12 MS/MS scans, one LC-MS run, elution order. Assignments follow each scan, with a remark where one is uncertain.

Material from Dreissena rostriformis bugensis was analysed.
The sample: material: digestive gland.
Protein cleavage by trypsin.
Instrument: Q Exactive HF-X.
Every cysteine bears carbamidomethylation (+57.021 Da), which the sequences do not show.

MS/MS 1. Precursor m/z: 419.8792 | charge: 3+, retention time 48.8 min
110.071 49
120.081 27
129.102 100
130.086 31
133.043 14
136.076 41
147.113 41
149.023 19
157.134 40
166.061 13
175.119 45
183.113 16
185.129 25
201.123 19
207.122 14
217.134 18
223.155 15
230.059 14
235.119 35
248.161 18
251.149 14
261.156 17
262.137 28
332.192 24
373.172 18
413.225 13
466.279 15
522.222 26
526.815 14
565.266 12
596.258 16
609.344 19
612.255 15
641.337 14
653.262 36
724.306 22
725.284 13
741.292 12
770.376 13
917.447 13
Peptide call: unassigned
Neutral mass: 1256.616 Da

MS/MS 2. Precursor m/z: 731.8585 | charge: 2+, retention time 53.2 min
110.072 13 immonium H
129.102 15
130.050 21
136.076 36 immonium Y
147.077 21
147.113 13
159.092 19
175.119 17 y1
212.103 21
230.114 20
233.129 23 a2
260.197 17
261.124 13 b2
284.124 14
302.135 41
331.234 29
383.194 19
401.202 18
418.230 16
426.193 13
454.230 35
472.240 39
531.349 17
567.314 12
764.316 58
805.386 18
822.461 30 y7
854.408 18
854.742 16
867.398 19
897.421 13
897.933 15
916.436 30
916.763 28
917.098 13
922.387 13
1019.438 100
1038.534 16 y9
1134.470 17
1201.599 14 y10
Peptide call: YPYSEPTHIAQR selected as M+1
Conf.: possible, 60%
Alternative assignments: KSTCQQYGSYLK, unlikely, 10%; other, unlikely, 30%
Neutral mass: 1461.702 Da (M+1 peak)

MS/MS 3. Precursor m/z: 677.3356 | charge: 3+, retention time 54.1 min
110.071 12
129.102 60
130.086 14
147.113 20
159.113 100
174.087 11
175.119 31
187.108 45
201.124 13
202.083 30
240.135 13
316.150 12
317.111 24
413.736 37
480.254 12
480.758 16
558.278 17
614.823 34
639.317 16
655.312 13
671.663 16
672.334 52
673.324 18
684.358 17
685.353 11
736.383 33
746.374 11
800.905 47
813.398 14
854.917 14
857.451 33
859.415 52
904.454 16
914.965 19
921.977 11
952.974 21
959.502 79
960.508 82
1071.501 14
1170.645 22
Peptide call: unknown
Neutral mass: 2028.985 Da

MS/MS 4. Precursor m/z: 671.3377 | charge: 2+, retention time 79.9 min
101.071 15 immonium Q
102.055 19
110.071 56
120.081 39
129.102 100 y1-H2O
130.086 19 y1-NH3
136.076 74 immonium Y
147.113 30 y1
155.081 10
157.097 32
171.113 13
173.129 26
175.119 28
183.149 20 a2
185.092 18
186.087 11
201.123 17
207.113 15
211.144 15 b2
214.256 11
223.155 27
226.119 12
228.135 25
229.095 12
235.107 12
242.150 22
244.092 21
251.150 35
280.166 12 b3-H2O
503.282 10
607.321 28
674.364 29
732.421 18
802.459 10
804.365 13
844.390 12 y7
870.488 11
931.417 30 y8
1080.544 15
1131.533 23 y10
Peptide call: LPSISTMQSSYK
Conf.: probable, 85%
Alternative assignments: other, unlikely, 15%
Molecular formula: C58H96N14O20S
Precursor error: -2.8 ppm
Share of listed intensity explained: 37%
Backbone bonds with an ion: 4 of 11
Neutral mass: 1340.661 Da

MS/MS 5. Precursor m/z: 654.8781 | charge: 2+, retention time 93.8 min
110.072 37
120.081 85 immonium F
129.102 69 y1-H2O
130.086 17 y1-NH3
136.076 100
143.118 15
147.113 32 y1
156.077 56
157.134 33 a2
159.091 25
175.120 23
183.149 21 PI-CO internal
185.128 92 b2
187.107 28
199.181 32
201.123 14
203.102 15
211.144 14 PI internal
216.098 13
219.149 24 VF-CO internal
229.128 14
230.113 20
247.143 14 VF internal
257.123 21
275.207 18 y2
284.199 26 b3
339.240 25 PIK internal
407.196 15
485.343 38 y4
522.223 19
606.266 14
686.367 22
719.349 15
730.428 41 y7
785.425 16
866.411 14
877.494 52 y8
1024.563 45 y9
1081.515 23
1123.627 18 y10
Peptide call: IAVFFGGMPIKK selected as M+1
Conf.: confident, 99%
Molecular formula: C64H102N14O13S
Share of listed intensity explained: 55%
Backbone bonds with an ion: 7 of 11
Neutral mass: 1307.742 Da (M+1 peak)

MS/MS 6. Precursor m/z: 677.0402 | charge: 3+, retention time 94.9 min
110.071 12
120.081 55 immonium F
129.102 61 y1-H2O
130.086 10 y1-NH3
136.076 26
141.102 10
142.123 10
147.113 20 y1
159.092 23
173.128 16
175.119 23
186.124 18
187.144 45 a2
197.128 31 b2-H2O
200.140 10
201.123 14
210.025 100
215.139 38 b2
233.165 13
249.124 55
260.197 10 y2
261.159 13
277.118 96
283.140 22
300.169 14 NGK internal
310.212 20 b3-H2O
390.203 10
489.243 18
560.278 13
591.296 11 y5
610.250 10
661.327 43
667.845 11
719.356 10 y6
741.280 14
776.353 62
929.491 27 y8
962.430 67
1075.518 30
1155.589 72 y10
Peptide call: ITLFVNGKPEPLQSDELK selected as M+1
Conf.: probable, 85%
Alternative assignments: other, unlikely, 15%
Molecular formula: C92H150N22O29
Share of listed intensity explained: 36%
Backbone bonds with an ion: 7 of 17
Neutral mass: 2028.099 Da (M+1 peak)

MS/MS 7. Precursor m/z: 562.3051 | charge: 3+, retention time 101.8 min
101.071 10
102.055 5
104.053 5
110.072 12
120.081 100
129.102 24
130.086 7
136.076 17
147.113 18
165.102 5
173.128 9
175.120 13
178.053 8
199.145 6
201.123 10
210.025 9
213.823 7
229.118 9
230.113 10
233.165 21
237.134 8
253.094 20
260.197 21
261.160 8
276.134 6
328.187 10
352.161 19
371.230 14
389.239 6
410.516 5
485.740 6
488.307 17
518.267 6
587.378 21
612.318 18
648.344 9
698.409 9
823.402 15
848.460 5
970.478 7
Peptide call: no confident match
Neutral mass: 1683.893 Da

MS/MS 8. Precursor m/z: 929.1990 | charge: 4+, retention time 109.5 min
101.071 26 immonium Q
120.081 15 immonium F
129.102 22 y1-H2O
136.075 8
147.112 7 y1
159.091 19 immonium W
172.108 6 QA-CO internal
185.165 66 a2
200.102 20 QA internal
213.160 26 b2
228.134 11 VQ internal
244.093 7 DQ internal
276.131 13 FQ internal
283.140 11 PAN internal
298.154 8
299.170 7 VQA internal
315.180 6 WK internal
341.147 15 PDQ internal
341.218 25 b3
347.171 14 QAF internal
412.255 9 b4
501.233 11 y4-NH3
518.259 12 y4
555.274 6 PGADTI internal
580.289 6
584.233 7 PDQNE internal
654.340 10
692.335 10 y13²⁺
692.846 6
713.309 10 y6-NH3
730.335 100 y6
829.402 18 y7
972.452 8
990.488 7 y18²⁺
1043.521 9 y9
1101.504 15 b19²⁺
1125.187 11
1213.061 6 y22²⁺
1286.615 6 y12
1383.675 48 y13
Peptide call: LVQAFQFTDTHGEVCPANWKPGADTIVPDQNEK selected as M+1
Conf.: probable, 90%
Molecular formula: C164H246N44O53S
Share of listed intensity explained: 91%
Backbone bonds with an ion: 13 of 32
Neutral mass: 3712.767 Da (M+1 peak)

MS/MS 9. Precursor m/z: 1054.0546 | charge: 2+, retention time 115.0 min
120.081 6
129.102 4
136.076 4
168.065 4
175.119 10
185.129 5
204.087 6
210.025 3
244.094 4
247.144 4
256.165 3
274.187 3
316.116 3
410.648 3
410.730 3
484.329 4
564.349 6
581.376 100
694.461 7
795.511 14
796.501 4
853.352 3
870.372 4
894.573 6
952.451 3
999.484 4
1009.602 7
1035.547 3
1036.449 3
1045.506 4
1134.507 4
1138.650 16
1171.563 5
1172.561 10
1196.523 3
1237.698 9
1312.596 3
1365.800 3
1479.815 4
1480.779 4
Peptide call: unassigned
Neutral mass: 2106.095 Da

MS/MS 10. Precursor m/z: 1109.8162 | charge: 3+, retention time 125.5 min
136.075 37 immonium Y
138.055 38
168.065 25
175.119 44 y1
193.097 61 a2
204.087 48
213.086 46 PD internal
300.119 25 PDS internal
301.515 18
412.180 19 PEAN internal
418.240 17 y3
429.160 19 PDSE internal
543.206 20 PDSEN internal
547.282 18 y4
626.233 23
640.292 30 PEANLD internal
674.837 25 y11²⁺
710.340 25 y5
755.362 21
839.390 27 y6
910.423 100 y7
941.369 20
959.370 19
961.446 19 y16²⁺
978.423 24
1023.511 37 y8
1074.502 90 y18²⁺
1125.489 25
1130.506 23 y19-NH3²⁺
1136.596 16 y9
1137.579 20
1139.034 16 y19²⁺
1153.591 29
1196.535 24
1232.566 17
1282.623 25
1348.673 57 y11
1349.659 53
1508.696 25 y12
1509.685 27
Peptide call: GYPDSENTWEPEANLDCPDLIAEYEKDR selected as M+1
Conf.: possible, 60%
Alternative assignments: GYPDSEN(+0.98)TWEPEANLDCPDLIAEYEKDR, unlikely, 30%
Neutral mass: 3326.427 Da (M+1 peak)

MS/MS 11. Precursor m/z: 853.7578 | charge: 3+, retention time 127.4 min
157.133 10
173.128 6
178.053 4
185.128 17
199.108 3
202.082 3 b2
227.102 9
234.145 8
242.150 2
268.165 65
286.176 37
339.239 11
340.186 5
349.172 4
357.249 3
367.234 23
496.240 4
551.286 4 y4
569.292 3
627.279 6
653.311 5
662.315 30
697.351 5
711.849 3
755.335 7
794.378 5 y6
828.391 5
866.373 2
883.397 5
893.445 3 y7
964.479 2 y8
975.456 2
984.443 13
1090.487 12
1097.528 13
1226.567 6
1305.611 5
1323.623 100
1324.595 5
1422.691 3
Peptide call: SNLAITHTGPETLEEAVQDYVNR selected as M+2
Conf.: possible, 60%
Alternative assignments: other, possible, 40%
Neutral mass: 2558.252 Da (M+2 peak)

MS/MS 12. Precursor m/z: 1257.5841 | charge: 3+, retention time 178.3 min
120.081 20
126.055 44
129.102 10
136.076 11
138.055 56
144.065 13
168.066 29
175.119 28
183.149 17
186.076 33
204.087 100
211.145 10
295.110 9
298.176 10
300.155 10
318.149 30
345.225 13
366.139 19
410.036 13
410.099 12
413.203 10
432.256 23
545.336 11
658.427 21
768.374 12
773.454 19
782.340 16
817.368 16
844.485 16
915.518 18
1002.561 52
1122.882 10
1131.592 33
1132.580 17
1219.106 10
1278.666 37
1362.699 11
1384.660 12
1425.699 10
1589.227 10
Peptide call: none found
Neutral mass: 3769.730 Da